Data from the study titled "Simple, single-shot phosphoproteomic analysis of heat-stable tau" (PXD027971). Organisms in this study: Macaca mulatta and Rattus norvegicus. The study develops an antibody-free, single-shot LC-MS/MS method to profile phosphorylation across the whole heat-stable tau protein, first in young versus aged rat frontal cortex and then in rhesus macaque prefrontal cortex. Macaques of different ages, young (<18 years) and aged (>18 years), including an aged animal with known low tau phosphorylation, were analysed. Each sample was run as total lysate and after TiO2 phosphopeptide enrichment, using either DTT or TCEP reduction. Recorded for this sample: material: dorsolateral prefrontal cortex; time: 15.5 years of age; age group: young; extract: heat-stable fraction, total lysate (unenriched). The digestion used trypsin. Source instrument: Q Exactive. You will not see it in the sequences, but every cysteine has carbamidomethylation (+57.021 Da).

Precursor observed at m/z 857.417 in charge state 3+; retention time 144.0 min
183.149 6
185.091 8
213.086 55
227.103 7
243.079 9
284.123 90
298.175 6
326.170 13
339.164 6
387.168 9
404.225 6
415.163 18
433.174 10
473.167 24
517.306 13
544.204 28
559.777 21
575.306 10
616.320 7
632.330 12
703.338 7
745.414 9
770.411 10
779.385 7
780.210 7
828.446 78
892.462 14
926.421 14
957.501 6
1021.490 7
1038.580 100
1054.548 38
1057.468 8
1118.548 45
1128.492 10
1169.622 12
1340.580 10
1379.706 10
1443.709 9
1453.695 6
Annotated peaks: [(404.23, "y4"), (517.31, "y5 +L"), (632.33, "y6 +D"), (745.41, "y7 +L"), (892.46, "y8 +M[Oxidation]"), (1021.49, "y9 +E"), (1118.55, "y10 +P"), (559.78, "y10++"), (616.32, "y11++ +L"), (1443.71, "y13 +PD"), (957.50, "y9-CH4SO"), (1054.55, "y10-CH4SO"), (1379.71, "y13-CH4SO")]
Proposed peptides:
* DFYKNGTVMAPDLPEM[Oxidation]LDLAGTR (0.90)
Mods: oxidation on M16
Theoretical neutral mass: 2569.2193 Da
Intensity explained: 26%
Bonds covered: 9 of 22
Precursor neutral mass: 2569.229 Da
Order taken from the database: D1-A10, P11-D12, A20-R23